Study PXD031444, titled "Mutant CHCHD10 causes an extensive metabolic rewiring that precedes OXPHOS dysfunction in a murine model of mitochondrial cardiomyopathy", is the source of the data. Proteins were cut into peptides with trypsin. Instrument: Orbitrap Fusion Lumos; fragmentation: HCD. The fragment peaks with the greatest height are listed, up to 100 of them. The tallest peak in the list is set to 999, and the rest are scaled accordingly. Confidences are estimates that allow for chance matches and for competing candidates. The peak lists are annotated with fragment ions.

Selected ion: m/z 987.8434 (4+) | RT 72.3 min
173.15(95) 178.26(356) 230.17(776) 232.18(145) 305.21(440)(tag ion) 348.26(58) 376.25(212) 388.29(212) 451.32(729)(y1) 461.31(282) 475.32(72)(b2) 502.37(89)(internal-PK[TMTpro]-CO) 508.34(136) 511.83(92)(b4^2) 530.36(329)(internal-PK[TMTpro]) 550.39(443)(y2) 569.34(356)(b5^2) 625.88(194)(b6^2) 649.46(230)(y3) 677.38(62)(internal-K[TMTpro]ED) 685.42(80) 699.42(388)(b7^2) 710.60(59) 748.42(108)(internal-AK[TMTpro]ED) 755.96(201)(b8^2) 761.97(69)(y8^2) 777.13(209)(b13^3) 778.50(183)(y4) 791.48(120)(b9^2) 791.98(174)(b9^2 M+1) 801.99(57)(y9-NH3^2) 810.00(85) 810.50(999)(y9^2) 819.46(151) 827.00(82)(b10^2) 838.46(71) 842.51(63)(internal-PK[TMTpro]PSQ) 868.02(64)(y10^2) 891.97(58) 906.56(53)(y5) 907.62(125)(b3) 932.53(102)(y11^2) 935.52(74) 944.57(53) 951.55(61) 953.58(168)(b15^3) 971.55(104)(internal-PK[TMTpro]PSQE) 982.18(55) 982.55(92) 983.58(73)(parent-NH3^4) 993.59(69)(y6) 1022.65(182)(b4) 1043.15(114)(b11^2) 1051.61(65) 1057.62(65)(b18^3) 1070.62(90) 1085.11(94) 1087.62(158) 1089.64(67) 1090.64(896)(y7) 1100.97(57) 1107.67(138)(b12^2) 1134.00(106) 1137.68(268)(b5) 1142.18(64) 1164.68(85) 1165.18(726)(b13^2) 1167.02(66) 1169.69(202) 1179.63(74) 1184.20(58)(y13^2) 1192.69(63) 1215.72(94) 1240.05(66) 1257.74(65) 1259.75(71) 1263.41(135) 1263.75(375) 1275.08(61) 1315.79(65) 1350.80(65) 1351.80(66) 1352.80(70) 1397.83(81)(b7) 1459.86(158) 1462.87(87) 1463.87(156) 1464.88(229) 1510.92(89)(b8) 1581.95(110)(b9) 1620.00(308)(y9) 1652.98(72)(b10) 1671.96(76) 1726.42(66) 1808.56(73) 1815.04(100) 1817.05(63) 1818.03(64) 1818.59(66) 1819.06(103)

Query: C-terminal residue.
It is lysine (K).

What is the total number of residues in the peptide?
It contains 22 residues.

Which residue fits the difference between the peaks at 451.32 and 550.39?
The gap comes to 99.07. The residue that fits is valine (V), residue mass 99.07.

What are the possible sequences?
[TMTpro]-GLK[TMTpro]DDLFLAAK[TMTpro]EDPK[TMTpro]PSQEVVK[TMTpro]
Reliability: 0.99

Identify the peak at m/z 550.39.
For m/z 550.39, the assignment is y2: the last 2 residues (VK), charge 1+.